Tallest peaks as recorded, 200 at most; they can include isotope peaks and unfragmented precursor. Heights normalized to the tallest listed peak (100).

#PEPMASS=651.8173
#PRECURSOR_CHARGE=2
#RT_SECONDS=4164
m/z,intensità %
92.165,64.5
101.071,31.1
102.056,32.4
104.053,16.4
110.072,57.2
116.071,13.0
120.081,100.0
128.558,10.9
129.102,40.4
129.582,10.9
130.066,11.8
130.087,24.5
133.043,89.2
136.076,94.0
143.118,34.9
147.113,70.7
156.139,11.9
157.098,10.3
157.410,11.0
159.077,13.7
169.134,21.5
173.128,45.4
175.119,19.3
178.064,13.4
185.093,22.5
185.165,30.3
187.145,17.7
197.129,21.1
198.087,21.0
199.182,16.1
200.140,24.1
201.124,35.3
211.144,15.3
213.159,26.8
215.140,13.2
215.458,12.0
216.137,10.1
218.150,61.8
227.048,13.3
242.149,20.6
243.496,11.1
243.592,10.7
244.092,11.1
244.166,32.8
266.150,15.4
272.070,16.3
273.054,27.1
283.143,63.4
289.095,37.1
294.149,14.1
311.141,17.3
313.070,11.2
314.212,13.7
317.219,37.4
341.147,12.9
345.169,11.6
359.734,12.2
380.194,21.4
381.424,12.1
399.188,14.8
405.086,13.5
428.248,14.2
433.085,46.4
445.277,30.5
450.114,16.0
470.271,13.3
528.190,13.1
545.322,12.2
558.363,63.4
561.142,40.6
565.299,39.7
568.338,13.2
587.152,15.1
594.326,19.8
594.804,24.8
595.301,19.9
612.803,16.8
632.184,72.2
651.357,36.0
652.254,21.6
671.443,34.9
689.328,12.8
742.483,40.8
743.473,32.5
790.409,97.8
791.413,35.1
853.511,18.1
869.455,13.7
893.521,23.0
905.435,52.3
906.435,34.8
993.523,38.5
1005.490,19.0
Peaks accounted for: 147.11 -> y1 | 218.15 -> y2 | 317.22 -> y3 | 445.28 -> y4 | 558.36 -> y5 | 671.44 -> y6 | 742.48 -> y7 | 853.51 -> y8 | 450.11 -> b3 | 561.14 -> b4 | 632.18 -> b5 | 129.10 -> y1-18 | 130.09 -> y1-17 | 200.14 -> y2-18 | 201.12 -> y2-17 | 428.25 -> y4-17 | 272.07 -> b2-18 | 133.04 -> a1 | 101.07 -> imm Q | 102.06 -> imm E
Interpretation: C[Carbamidomethyl]EC[Carbamidomethyl]Q[Ammonia-loss]ALLQVAK 75%
Measured neutral mass: 1301.620 Da

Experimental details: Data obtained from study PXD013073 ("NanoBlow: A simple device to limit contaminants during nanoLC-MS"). The sample is from Mus musculus. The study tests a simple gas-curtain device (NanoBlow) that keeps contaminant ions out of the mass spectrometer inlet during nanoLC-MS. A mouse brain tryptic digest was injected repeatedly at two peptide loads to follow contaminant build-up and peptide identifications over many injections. Digestion was done with trypsin. Acquisition: HCD on Q Exactive.